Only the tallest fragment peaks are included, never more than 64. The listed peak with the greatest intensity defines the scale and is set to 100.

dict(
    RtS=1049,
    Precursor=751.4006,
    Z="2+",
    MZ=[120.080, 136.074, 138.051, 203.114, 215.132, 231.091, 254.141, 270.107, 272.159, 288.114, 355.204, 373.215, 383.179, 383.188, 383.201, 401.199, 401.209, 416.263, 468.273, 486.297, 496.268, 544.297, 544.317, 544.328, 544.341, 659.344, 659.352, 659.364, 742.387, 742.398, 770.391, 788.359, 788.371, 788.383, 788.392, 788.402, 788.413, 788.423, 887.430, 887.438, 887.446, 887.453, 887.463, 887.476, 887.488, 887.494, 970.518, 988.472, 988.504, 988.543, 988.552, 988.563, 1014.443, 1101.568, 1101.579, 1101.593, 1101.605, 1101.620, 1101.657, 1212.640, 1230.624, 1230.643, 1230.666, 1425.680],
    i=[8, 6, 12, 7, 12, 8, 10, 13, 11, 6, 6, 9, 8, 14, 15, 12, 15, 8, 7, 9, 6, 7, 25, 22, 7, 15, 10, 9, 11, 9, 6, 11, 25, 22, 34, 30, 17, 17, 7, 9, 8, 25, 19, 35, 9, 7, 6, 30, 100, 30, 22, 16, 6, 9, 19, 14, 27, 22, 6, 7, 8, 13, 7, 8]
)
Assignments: 988.504 [y9], 788.392 [y7], 544.317 [y5], 887.463 [y8], 659.344 [y6], 383.188 [b4-H2O], 1101.593 [y10], 270.107 [GTE-H2O internal], 401.199 [b4], 272.159 [b3], 742.387 [p-H2O^2+], 254.141 [b3-H2O], 1230.624 [y11], 416.263 [y4], 1212.640 [y11-H2O], 970.518 [y9-H2O], 288.114 [GTE internal], 770.391 [y7-H2O], 496.268 [b5-H2O]
Peptide call: LGTEITVEDQLARG, probability 0.99
PTMs: none
Monoisotopic mass: 1500.7784 Da
Error: +5.5 ppm
Share of listed intensity explained: 34%
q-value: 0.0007
From protein: Non-selective voltage-gated ion channel VDAC1 (VDAC1, P21796)
Position in protein: 81-94
Observed mass: 1500.787 Da

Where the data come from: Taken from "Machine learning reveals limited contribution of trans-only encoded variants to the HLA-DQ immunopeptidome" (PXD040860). Origin (species): Homo sapiens. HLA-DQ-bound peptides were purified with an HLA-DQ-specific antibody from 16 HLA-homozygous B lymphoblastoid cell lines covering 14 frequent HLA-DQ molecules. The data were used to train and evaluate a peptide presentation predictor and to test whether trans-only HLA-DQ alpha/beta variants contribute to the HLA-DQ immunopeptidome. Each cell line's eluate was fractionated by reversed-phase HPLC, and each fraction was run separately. Which protease was used? None; the peptides were measured undigested. Which instrument? TripleTOF 5600.